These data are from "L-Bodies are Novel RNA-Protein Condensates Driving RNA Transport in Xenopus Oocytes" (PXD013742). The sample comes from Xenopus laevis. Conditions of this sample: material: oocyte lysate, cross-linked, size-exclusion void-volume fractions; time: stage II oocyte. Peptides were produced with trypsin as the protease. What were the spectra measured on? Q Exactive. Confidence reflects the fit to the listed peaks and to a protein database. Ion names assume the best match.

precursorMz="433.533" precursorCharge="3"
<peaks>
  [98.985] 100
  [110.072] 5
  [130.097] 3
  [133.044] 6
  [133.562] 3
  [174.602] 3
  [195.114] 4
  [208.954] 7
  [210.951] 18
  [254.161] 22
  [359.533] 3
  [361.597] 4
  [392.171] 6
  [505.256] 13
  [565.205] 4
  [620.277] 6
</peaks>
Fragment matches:
392.171	y3 +C(cam)GR
505.256	y4 +L
620.277	y5 +D
254.161	b2 +RP
110.072	immonium H
133.044	immonium C(cam)
Peptide: RPHC(cam)QDLC(cam)GR
Confidence: very likely, 90%
Modified residues: carbamidomethylation on C4 and carbamidomethylation on C8
Matched intensity: 27%
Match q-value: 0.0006
Protein: Protein ZAR1-like 1.S (zar1l.S, A0A1L8HBI7)
Position in protein: 254-263
Species: Xenopus laevis
Measured neutral mass: 1297.577 Da
Order not shown by the fragments: R1-P2, H3-Q5, C8-R10